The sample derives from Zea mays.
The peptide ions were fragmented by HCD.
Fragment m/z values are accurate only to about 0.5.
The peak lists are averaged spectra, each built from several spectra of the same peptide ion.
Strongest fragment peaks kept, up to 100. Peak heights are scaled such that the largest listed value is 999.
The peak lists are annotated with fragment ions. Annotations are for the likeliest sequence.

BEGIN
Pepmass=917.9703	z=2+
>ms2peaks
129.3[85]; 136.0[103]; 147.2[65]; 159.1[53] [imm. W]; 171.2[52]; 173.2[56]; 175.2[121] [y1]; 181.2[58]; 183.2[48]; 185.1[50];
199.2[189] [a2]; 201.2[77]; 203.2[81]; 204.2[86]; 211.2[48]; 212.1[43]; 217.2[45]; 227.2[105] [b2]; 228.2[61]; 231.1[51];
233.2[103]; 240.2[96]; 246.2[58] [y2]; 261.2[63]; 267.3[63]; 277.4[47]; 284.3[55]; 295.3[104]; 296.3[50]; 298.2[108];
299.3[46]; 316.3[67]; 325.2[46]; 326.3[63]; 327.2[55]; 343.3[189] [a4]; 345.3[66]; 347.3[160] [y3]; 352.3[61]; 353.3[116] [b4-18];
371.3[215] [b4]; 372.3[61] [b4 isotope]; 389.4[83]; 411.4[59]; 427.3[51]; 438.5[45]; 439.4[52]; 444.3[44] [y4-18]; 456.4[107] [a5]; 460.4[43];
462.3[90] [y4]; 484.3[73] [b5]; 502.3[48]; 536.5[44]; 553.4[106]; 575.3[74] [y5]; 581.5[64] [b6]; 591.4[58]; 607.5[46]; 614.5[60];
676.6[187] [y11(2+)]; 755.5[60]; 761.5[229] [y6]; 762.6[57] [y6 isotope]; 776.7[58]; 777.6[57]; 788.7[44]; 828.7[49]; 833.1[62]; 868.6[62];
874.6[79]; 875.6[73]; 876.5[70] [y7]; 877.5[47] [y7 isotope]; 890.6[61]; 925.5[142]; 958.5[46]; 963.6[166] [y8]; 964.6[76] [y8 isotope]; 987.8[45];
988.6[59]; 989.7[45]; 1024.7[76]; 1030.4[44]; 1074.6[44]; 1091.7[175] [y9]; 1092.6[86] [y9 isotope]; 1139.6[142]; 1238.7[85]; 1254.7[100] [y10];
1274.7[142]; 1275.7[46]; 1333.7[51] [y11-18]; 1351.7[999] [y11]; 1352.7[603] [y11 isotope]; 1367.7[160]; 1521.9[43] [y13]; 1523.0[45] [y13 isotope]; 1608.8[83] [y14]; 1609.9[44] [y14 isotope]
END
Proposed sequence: ILSGLPYQSDWLDTAR
Confidence: high
PTMs: none | Formula: C83H127N21O26 | Explained intensity: 52% | Cleavages seen: 14 of 15 | Residues whose order the peaks leave open: none